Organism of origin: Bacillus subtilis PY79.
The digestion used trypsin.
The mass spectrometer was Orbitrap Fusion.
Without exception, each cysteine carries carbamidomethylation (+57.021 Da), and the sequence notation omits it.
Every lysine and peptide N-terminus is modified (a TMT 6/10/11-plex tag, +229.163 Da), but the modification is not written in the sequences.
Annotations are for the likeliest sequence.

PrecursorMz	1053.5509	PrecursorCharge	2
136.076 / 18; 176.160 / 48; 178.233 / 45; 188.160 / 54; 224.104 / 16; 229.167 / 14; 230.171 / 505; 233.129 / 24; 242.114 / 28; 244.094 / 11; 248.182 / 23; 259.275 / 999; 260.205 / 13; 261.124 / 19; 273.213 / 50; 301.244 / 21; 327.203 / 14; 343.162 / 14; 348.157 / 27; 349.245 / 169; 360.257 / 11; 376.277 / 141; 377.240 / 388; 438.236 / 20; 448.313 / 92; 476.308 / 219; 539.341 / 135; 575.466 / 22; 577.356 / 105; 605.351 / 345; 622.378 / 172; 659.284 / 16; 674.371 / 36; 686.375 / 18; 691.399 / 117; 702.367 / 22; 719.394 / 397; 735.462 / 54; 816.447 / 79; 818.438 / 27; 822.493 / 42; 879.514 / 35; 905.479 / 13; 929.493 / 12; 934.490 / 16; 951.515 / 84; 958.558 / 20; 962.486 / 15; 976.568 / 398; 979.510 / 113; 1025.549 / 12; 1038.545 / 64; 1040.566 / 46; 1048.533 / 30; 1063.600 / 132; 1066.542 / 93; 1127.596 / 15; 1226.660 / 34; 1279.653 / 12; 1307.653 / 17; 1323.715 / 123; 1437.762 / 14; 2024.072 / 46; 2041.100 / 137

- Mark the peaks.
  376.277 (y1); 539.341 (y2); 686.375 (y3); 1040.566 (y7); 1127.596 (y8); 377.240 (b1); 476.308 (b2); 605.351 (b3); 719.394 (b4); 816.447 (b5); 979.510 (b6); 1066.542 (b7); 1307.653 (b10); 622.378 (y3-64); 735.462 (y4-64); 822.493 (y5-64); 879.514 (y6-64); 976.568 (y7-64); 1063.600 (y8-64); 1226.660 (y9-64); 1323.715 (y10-64); 1437.762 (y11-64); 702.367 (b4-17); 962.486 (b6-17); 1048.533 (b7-18); 349.245 (a1); 448.313 (a2); 577.356 (a3); 691.399 (a4); 951.515 (a6); 1038.545 (a7); 1279.653 (a10); 224.104 (internal SPG-18); 233.129 (internal PY-28); 242.114 (internal SPG); 244.094 (internal EN); 261.124 (internal PY); 343.162 (internal VEN); 348.157 (internal PYS); 136.076 (imm. Y); 230.171 (tag ion)

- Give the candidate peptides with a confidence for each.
  FVENPYSPGSLM(ox)YK, high

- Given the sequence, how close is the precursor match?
  The m/z calculates to 1053.5527, so the error is -1.7 ppm.